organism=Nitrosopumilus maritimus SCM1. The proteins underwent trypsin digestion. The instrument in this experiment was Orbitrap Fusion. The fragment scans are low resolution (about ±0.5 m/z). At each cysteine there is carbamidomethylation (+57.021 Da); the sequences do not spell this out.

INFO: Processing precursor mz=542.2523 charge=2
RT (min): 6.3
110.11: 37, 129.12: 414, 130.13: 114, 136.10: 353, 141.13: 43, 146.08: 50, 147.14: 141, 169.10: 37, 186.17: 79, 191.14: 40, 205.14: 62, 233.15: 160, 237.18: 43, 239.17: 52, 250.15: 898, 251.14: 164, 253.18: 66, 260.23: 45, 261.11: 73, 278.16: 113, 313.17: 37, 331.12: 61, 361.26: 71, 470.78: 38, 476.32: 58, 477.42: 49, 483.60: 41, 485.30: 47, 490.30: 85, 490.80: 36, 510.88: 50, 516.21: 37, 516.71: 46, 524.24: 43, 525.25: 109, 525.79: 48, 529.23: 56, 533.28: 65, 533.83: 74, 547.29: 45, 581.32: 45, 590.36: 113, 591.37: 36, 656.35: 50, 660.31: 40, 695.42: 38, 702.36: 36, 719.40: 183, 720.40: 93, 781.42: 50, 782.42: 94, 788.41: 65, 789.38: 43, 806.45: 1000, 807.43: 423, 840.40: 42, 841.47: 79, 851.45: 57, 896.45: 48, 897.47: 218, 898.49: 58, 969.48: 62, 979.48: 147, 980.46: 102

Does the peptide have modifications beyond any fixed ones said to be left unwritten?
Nope.

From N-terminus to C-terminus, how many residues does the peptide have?
The peptide is 9 residues long.

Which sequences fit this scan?
NYSENDTIK
How sure: firm, 99%
Other candidates: n/a

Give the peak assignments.
129.12 is y(1)-H2O, 136.10 is imm(Y), 147.14 is y(1), 250.15 is a(2), 261.11 is b(2)-NH3, 278.16 is b(2), 361.26 is y(3), 485.30 is y(8)²⁺, 533.28 is p-H2O²⁺, 590.36 is y(5), 702.36 is y(6)-NH3, 719.40 is y(6), 720.40 is y(6)+i, 788.41 is y(7)-H2O, 806.45 is y(7), 807.43 is y(7)+i, 969.48 is y(8)

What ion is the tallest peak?
The m/z 806.45 peak is y(7), meaning the last 7 residues (SENDTIK), charge 1+.